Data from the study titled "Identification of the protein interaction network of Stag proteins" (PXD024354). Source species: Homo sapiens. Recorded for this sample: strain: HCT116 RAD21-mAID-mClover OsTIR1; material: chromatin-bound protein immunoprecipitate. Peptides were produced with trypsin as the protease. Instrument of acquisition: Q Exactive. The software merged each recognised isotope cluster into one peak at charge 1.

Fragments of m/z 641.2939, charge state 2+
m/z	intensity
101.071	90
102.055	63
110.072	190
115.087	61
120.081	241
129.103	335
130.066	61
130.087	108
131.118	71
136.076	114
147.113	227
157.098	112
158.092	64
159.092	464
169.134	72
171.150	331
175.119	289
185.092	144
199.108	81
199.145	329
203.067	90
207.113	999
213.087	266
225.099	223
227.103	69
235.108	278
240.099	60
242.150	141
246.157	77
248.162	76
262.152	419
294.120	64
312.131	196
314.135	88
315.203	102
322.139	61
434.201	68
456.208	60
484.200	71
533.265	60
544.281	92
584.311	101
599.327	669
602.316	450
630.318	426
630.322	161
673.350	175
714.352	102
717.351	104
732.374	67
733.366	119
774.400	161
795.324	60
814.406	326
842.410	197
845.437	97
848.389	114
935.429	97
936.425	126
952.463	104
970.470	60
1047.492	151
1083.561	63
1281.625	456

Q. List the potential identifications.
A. {"SFSDATAPTQEK": 0.90}

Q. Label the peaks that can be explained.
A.
* 207.11 = a2
* 602.32 = y5
* 129.10 = y1-H2O
* 235.11 = b2
* 120.08 = immonium F
* 147.11 = y1
* 673.35 = y6
* 774.40 = y7
* 1047.49 = y10
* 130.09 = y1-NH3
* 845.44 = y8
* 101.07 = immonium Q
* 102.06 = immonium E
* 322.14 = b3
* 456.21 = int PTQE